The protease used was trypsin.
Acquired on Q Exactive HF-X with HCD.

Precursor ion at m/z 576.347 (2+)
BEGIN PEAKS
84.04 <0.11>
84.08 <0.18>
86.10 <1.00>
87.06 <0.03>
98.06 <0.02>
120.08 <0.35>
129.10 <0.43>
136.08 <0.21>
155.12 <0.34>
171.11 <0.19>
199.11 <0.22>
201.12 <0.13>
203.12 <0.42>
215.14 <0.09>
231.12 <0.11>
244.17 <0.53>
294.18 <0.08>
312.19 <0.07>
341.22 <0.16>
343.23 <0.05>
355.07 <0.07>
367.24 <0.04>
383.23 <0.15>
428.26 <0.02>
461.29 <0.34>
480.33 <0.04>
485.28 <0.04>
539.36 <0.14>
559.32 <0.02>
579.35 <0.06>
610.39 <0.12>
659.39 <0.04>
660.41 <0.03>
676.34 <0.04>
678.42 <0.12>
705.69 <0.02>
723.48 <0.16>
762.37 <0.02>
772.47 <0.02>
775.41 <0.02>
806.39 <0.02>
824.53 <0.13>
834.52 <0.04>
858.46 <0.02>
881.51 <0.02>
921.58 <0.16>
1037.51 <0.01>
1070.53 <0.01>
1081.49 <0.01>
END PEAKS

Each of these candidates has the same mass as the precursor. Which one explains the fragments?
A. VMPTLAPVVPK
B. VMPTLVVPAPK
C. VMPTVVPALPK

Candidate A. b and y ions matched in the spectrum: 9 for A, 7 for B and 6 for C.

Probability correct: 99%
Labelled peaks: {"84.08": "imm. K-NH3", "86.10": "imm. L/I", "129.10": "y(1)-H2O", "171.11": "int PT-CO", "199.11": "int PT", "203.12": "a(2)", "215.14": "int TL", "231.12": "b(2)", "244.17": "y(2)", "294.18": "int PTL-H2O", "312.19": "int PTL", "343.23": "y(3)", "367.24": "int APVV", "383.23": "int PTLA", "461.29": "y(9)(2+)", "539.36": "y(5)", "579.35": "int PTLAPV", "610.39": "y(6)", "723.48": "y(7)", "824.53": "y(8)", "921.58": "y(9)"}